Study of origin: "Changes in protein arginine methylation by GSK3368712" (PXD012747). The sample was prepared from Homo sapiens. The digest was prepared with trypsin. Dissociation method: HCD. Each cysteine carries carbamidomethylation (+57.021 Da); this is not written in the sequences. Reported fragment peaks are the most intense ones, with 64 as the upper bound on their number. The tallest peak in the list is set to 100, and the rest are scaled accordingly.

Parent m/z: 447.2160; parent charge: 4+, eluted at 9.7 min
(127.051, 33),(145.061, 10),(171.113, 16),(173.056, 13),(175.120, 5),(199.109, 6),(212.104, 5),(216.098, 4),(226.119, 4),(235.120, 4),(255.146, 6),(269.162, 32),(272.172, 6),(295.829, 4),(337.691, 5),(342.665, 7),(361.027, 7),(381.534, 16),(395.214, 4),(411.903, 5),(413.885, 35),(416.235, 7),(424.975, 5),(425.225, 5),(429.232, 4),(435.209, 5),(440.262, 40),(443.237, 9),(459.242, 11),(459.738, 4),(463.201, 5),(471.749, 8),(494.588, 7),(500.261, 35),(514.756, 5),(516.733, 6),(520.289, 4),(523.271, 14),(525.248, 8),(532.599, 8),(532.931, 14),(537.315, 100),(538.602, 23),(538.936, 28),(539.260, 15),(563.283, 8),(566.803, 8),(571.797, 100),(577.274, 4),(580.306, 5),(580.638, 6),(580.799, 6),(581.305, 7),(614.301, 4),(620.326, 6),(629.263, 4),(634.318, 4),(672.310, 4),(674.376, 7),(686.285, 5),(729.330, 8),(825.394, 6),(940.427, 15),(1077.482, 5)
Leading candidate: GDDGR[Methyl]GGGTGGPNHPPAPR
Chance of being right: 0.99
Modified residues: methylation on R5; Calculated monoisotopic mass: 1784.8303 Da; Precursor error: +2.6 ppm; Share of listed intensity explained: 44%; Backbone bonds with an ion: 11 of 18; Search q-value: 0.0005; Protein's organism: Homo sapiens; Order not fixed by the main ion series: G1-D2, D3-G7, P12-N13, P16-A17
Marked peaks:
| m/z | ion |
|---|---|
| 175.120 | y(1) |
| 272.172 | y(2) |
| 440.262 | y(4) |
| 537.315 | y(5) |
| 269.162 | y(5)++ |
| 674.376 | y(6) |
| 337.691 | y(6)++ |
| 443.237 | y(8)++ |
| 295.829 | y(8)+++ |
| 471.749 | y(9)++ |
| 500.261 | y(10)++ |
| 538.602 | y(17)+++ |
| 173.056 | b(2) |
| 629.263 | b(7) |
| 686.285 | b(8) |
| 255.146 | y(2)-NH3 |
| 520.289 | y(5)-NH3 |
| 145.061 | a(2) |
| 212.104 | internal-GGP |
| 216.098 | internal-GGT |
| 538.936 | y(17)+++ iso1 |